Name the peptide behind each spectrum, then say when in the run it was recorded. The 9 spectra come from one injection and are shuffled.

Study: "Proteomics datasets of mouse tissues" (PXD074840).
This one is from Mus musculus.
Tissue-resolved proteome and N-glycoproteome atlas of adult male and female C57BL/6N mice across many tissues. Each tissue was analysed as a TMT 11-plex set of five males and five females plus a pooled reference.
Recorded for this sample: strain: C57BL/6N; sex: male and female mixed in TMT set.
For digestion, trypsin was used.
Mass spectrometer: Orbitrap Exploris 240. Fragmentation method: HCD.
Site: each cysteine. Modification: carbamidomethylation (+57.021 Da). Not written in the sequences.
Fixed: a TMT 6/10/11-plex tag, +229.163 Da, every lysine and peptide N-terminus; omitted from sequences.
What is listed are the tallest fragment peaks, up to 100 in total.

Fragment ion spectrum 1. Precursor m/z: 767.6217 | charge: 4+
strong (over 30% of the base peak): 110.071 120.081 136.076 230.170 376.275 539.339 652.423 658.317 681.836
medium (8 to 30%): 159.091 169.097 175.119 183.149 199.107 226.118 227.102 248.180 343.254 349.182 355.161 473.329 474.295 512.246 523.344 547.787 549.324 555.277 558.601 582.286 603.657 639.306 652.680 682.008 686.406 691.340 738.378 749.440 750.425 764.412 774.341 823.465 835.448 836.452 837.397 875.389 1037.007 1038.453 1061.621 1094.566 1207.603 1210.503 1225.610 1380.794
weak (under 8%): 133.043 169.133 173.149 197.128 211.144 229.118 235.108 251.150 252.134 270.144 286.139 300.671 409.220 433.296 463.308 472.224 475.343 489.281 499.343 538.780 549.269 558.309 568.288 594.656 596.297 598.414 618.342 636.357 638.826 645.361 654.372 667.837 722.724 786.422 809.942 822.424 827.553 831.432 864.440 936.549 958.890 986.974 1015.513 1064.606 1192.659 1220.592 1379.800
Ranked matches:
1. AFTSQASATMHLPATIGDYTDFYSSR [secure]
Peak identities: imm H 110.07 | imm F 120.08 | imm Y 136.08 | y1 175.12 | tag ion 230.17 | internal PAT-H2O 252.13 | internal PAT 270.14 | internal IGD 286.14 | y3 349.18 | y4 512.25 | b3 549.32 | internal PATIGD 555.28 | b4-H2O 618.34 | b4 636.36 | b11(2+) 681.84 | b12(2+) 738.38 | b5 764.41 | y6 774.34 | b14(2+) 822.42 | b6 835.45 | b15-NH3(2+) 864.44 | y7 875.39 | b18(2+) 1015.51 | y8 1038.45 | b9 1094.57 | b10-H2O 1207.60 | y10 1210.50 | b10 1225.61
tR = 64.4 min

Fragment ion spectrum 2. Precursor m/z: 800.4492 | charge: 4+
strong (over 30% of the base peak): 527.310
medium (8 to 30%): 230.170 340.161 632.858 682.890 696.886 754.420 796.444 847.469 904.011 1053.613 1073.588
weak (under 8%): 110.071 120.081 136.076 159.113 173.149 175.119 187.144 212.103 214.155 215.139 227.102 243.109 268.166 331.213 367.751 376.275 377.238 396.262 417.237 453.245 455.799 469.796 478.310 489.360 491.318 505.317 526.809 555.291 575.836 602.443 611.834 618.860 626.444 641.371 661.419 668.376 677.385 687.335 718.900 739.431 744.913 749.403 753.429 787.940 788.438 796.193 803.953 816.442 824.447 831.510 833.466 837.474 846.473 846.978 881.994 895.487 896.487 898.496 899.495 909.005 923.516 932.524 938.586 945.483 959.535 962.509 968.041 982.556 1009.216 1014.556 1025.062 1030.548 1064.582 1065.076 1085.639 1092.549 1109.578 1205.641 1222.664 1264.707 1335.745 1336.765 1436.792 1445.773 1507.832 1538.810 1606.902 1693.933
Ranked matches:
1. FKGFDPNQISVATLLFEGDREK [secure]
Peak identities: imm F 120.08 | internal TL-CO 187.14 | internal PN 212.10 | internal TL 215.14 | tag ion 230.17 | internal NQ 243.11 | y3(2+) 331.21 | internal PNQ 340.16 | b2(2+) 367.75 | y1 376.28 | b1 377.24 | b3(2+) 396.26 | y5(2+) 417.24 | internal PNQI 453.25 | b4(2+) 469.80 | y2 505.32 | b5(2+) 527.31 | y7(2+) 555.29 | b6(2+) 575.84 | y8(2+) 611.83 | b7(2+) 632.86 | y3 661.42 | y9(2+) 668.38 | internal KGFD 677.39 | b8(2+) 696.89 | y10(2+) 718.90 | b9-NH3(2+) 744.91 | b9(2+) 753.43 | y11(2+) 754.42 | b10-H2O(2+) 787.94 | b10-NH3(2+) 788.44 | precursor-NH3(4+) 796.19 | precursor-NH3(4+) iso1 796.44 | y12(2+) 803.95 | y5-NH3 816.44 | y5 833.47 | b11-H2O(2+) 837.47 | b11(2+) 846.47 | b11(2+) iso1 846.98 | y13(2+) 847.47 | b12(2+) 881.99 | y14(2+) 904.01 | b13-H2O(2+) 923.52 | b13(2+) 932.52 | b4 938.59 | y6-NH3 945.48 | y15-NH3(2+) 959.54 | y6 962.51 | y15(2+) 968.04 | y16(2+) 1025.06 | b5 1053.61 | y17-H2O(2+) 1064.58 | y17-NH3(2+) 1065.08 | y17(2+) 1073.59 | y7-NH3 1092.55 | y7 1109.58 | y8-NH3 1205.64 | y8 1222.66 | b7 1264.71 | y9 1335.75 | y10 1436.79 | y11 1507.83 | y12 1606.90 | y13 1693.93
tR = 74.2 min

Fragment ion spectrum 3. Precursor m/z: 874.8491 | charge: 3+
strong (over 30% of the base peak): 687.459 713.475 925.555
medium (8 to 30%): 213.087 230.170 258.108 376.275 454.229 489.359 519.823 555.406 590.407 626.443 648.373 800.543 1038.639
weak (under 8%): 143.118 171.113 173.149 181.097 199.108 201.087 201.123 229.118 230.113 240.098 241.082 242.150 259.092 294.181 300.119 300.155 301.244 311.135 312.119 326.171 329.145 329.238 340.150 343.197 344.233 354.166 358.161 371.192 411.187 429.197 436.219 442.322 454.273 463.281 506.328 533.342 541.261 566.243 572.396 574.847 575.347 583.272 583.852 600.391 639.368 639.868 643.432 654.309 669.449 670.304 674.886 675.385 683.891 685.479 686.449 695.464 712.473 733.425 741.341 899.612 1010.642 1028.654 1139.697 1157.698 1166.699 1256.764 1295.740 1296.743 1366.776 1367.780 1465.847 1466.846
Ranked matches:
1. VLLASPDLQEAVEEVLPTLK [secure]
Peak identities: internal AV-CO 143.12 | internal AV 171.11 | internal PT-H2O 181.10 | internal PT 199.11 | internal EA 201.09 | internal DL-CO 201.12 | internal PD 213.09 | internal DL 229.12 | internal QE-CO 230.11 | tag ion 230.17 | internal QE-H2O 240.10 | internal EE-H2O 241.08 | internal LQ 242.15 | internal QE 258.11 | internal EE 259.09 | internal SPD 300.12 | internal EAV 300.16 | a1 301.24 | internal QEA-H2O 311.14 | internal PDL 326.17 | internal QEA 329.15 | b1 329.24 | internal VEE-H2O 340.15 | y4(2+) 344.23 | internal VEE 358.16 | internal LQE 371.19 | y1 376.28 | internal EAVE 429.20 | b2 442.32 | internal PDLQ 454.23 | y2 489.36 | b3 555.41 | y3-H2O 572.40 | internal PDLQE 583.27 | y3 590.41 | b4 626.44 | internal PDLQEA 654.31 | y4-H2O 669.45 | a5 685.48 | y4 687.46 | b5-H2O 695.46 | b5 713.48 | y5 800.54 | y6 899.61 | b7 925.56 | y7-H2O 1010.64 | y7 1028.65 | b8 1038.64 | y8 1157.70 | b9 1166.70 | y9 1256.76 | b10 1295.74 | b10 iso1 1296.74 | b11 1366.78 | b11 iso1 1367.78 | b12 1465.85 | b12 iso1 1466.85
tR = 90.6 min

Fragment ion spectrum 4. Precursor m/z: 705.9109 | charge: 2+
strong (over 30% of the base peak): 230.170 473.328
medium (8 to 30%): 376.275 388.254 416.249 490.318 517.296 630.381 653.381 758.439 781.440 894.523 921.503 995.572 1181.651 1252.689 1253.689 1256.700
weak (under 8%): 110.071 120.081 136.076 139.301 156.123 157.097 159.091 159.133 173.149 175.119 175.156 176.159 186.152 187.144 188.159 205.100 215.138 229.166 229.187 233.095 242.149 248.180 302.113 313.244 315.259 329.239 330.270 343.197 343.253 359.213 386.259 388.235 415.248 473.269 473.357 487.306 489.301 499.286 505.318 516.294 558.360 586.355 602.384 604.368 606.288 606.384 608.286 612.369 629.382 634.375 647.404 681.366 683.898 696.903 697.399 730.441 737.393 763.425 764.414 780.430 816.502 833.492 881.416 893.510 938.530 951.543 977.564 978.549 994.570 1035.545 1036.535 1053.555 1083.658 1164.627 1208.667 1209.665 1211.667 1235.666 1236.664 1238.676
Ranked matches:
1. WTIQYNK [secure]
Peak identities: imm Y 136.08 | imm W 159.09 | internal TI-CO 187.14 | internal TI 215.14 | tag ion 230.17 | internal IQ 242.15 | internal TIQ 343.20 | y1 376.28 | a1 388.25 | b1 416.25 | a2 489.30 | y2 490.32 | b2-H2O 499.29 | b2 517.30 | a3 602.38 | b3-H2O 612.37 | b3 630.38 | y3 653.38 | precursor-H2O(2+) 696.90 | precursor-NH3(2+) 697.40 | a4 730.44 | b4 758.44 | y4-H2O 763.43 | y4-NH3 764.41 | y4 781.44 | a5 893.51 | y5 894.52 | b5 921.50 | y6-H2O 977.56 | y6-NH3 978.55 | y6 995.57 | b6 1035.55
tR = 48.5 min

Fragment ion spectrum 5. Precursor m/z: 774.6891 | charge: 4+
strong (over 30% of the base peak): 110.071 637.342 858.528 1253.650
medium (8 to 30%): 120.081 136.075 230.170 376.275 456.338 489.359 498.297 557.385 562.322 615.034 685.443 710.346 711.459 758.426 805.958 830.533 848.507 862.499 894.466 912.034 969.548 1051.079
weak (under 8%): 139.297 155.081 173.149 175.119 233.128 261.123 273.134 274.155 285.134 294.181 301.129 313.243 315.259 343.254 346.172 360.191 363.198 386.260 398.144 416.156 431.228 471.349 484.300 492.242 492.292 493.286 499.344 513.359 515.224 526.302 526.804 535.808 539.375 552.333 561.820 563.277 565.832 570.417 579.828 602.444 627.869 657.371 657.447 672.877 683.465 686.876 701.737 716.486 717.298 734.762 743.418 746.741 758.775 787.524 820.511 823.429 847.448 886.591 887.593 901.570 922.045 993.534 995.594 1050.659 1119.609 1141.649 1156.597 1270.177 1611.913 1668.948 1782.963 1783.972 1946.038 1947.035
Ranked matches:
1. LLTPGFHYDVLKPYVAIFAESTR [secure]
Peak identities: imm H 110.07 | imm F 120.08 | imm Y 136.08 | internal PG 155.08 | y1 175.12 | tag ion 230.17 | internal PY-CO 233.13 | internal PY 261.12 | y5-H2O(2+) 273.13 | internal FH 285.13 | internal HY 301.13 | a1 315.26 | b1 343.25 | y3-NH3 346.17 | internal PYV 360.19 | y3 363.20 | internal HYD 416.16 | internal PYVA 431.23 | b2 456.34 | internal LK 471.35 | y4 492.24 | b7(2+) 498.30 | internal HYDV 515.22 | b3-H2O 539.38 | b3 557.39 | y5 563.28 | internal VLK 570.42 | b8(2+) 579.83 | b12(3+) 615.03 | b9(2+) 637.34 | a5 683.47 | internal DVLK 685.44 | b10(2+) 686.88 | b14(3+) 701.74 | y6 710.35 | b5 711.46 | internal PGFHYD 717.30 | b15(3+) 734.76 | b11(2+) 743.42 | y17(3+) 746.74 | y12(2+) 805.96 | y7 823.43 | a6 830.53 | b6 858.53 | y13(2+) 862.50 | y8 894.47 | y14(2+) 912.03 | b12(2+) 922.05 | y15(2+) 969.55 | y9 993.53 | b7 995.59 | y16(2+) 1051.08 | y17(2+) 1119.61 | y10 1156.60 | y11 1253.65 | y20(2+) 1270.18
tR = 79.1 min

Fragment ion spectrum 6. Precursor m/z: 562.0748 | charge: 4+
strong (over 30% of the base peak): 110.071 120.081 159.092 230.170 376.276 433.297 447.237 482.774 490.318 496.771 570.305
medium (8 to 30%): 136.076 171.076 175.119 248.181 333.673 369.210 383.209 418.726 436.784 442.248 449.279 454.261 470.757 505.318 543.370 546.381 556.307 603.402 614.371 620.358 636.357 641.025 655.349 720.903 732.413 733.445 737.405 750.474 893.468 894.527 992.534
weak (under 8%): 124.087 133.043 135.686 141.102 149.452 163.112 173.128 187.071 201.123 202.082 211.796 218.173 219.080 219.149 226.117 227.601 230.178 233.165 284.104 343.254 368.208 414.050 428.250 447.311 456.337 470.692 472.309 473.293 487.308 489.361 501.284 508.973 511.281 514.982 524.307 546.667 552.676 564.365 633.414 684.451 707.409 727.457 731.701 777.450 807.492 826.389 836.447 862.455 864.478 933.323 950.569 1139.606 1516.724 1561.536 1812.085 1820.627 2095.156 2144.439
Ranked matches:
1. SHPDVAGVFVLSGFLNK [secure]
Peak identities: imm H 110.07 | imm F 120.08 | internal LS-CO 173.13 | internal LS 201.12 | tag ion 230.17 | b4(2+) 333.67 | y1 376.28 | b5(2+) 383.21 | b6(2+) 418.73 | b7(2+) 447.24 | b2 454.26 | y2-H2O 472.31 | y2-NH3 473.29 | y2 490.32 | b8(2+) 496.77 | b9(2+) 570.31 | y3 603.40 | y4-NH3 733.45 | y4 750.47 | y5 807.49 | b6 836.45 | b7 893.47 | y6 894.53 | b8 992.53 | b9 1139.61
tR = 72.8 min

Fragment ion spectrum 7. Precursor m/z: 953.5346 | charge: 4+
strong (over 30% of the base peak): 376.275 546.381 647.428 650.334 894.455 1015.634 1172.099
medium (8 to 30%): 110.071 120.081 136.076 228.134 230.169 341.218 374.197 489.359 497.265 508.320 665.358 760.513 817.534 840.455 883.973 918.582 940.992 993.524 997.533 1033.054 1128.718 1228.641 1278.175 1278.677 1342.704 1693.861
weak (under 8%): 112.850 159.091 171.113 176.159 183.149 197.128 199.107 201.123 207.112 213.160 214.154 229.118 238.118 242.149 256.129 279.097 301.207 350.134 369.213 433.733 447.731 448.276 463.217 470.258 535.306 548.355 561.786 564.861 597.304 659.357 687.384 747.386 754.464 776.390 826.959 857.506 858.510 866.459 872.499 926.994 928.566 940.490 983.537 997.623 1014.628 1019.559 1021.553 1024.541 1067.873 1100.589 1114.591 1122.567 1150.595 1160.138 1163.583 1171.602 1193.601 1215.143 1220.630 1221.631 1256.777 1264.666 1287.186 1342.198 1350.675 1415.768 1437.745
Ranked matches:
1. AFSDPFVEAEKSNLAYDIVQLPTGLTGIK [secure]
Peak identities: imm F 120.08 | imm Y 136.08 | internal GL 171.11 | internal PT 199.11 | internal VE-CO 201.12 | internal IV 213.16 | internal QL-CO 214.15 | internal NL 228.13 | internal VE 229.12 | tag ion 230.17 | internal PTG-H2O 238.12 | internal QL 242.15 | internal PTG 256.13 | internal YD 279.10 | b1 301.21 | internal IVQ 341.22 | internal FSD 350.13 | internal LPTG 369.21 | y1 376.28 | b2 448.28 | internal LAYD 463.22 | internal PTGLT 470.26 | y2 489.36 | y8(2+) 508.32 | b3 535.31 | y3 546.38 | y9(2+) 564.86 | y4 647.43 | b4 650.33 | internal EAEK 687.38 | b5 747.39 | y5 760.51 | y6 817.53 | b11(2+) 840.46 | a6 866.46 | b12(2+) 883.97 | b6 894.46 | y7 918.58 | b13(2+) 940.99 | b7 993.52 | b14(2+) 997.53 | y8-H2O 997.62 | y8 1015.63 | b15-NH3(2+) 1024.54 | b15(2+) 1033.05 | b16(2+) 1114.59 | b8 1122.57 | y9 1128.72 | b17-NH3(2+) 1163.58 | b17(2+) 1172.10 | b9 1193.60 | b18(2+) 1228.64 | y10 1256.78 | b19(2+) 1278.18 | b19(2+) iso1 1278.68 | b20(2+) 1342.20 | b20(2+) iso1 1342.70
tR = 85.4 min

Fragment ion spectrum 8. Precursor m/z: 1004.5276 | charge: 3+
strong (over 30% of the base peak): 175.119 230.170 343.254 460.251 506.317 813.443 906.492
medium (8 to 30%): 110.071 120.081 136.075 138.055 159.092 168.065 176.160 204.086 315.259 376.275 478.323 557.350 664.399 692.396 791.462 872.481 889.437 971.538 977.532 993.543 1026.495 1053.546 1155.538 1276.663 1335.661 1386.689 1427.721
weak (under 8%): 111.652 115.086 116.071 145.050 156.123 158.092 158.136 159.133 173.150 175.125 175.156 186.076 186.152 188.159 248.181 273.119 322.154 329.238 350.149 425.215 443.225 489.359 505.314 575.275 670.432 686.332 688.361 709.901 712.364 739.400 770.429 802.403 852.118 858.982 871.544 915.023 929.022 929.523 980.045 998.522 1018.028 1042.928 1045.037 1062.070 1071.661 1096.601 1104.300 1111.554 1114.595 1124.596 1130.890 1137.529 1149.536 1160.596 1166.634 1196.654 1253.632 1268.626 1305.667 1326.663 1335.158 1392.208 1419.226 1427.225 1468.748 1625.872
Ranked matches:
1. LYWVDAFFDKIEHSNLDGLDR [secure]
Peak identities: imm H 110.07 | imm F 120.08 | imm Y 136.08 | y1-NH3 158.09 | imm W 159.09 | y1 175.12 | tag ion 230.17 | y2-NH3 273.12 | a1 315.26 | internal YW-CO 322.15 | b1 343.25 | internal YW 350.15 | y4-NH3 443.23 | y4 460.25 | a2 478.32 | b2 506.32 | y5 575.28 | a3 664.40 | y6 688.36 | b3 692.40 | b4 791.46 | y7 802.40 | y12(2+) 813.44 | b10(2+) 872.48 | y8 889.44 | b5 906.49 | b11(2+) 929.02 | b11(2+) iso1 929.52 | b6 977.53 | b12(2+) 993.54 | precursor-H2O(3+) 998.52 | y15(2+) 1018.03 | y9 1026.50 | y16-NH3(2+) 1045.04 | y16(2+) 1053.55 | b13(2+) 1062.07 | a7 1096.60 | b7 1124.60 | y10-H2O 1137.53 | y10 1155.54 | y18(2+) 1160.60 | y19(2+) 1253.63 | y11 1268.63 | b17(2+) 1276.66 | y20(2+) 1335.16 | y20(2+) iso1 1335.66 | b9 1386.69 | b20(2+) 1419.23 | y12 1625.87
tR = 90.8 min

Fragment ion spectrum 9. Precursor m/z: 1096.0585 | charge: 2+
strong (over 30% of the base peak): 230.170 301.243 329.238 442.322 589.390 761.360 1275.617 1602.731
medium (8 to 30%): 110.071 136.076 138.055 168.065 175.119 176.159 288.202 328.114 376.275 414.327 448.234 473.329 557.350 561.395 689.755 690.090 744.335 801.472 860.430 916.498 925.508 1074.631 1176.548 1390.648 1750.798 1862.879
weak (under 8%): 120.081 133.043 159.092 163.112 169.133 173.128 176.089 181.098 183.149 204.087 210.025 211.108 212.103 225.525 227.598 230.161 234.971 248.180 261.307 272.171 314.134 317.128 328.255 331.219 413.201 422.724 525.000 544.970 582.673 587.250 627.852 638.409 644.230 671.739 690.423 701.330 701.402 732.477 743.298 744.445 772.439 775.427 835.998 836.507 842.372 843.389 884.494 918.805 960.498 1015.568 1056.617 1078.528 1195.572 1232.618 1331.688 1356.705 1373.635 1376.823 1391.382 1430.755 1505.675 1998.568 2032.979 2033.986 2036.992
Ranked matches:
1. VLFPDDVGCVVPSECLR [secure]
Peak identities: imm F 120.08 | imm C(cam) 133.04 | y1 175.12 | tag ion 230.17 | y2 288.20 | a1 301.24 | internal PSE 314.13 | internal VGC 317.13 | internal PDD 328.11 | b1 329.24 | internal VPSE 413.20 | a2 414.33 | b2 442.32 | y3 448.23 | a3 561.40 | internal PSECL 587.25 | b3 589.39 | y6-NH3 744.34 | y6 761.36 | b5 801.47 | y7 860.43 | b6 916.50 | b7 1015.57 | y10 1176.55 | b9 1232.62 | y11 1275.62 | b10 1331.69 | y12 1390.65 | b11 1430.76 | y13 1505.68 | y14 1602.73 | y16 1862.88
tR = 65.1 min